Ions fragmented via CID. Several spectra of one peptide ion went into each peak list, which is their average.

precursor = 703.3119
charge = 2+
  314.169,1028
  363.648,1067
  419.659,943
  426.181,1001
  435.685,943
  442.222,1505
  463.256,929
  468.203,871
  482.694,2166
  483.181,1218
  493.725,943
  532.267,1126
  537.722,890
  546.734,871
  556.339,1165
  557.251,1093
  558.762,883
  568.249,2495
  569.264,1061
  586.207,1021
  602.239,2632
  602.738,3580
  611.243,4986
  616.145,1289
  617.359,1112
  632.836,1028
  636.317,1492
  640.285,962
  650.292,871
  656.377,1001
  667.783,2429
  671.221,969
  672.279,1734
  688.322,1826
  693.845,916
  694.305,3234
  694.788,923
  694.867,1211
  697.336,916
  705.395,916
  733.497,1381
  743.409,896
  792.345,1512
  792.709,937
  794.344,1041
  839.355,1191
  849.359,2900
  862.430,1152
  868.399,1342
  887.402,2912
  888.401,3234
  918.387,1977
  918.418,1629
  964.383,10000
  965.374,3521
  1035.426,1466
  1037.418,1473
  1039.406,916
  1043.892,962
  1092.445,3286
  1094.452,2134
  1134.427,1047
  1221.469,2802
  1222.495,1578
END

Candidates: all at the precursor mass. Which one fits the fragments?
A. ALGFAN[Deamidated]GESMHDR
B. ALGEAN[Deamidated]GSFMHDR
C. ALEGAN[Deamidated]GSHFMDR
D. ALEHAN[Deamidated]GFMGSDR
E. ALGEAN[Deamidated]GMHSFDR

Candidate C, ALEGAN[Deamidated]GSHFMDR. Ion types: b and y; matched: 4 for A, 11 for B, 14 for C, 8 for D and 11 for E.

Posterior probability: 0.99
Labelled peaks: b3 (314.169) | b5 (442.222) | y8^2 (482.694) | y10-H2O^2 (537.722) | y10^2 (546.734) | b6 (557.251) | y4 (568.249) | y11-H2O^2 (602.239) | y11-NH3^2 (602.738) | y11^2 (611.243) | y12^2 (667.783) | precursor-H2O^2 (694.305) | precursor-NH3^2 (694.788) | y6 (792.345) | y7 (849.359) | y8 (964.383) | y8 isotope (965.374) | y9 (1035.426) | y10 (1092.445) | y11 (1221.469)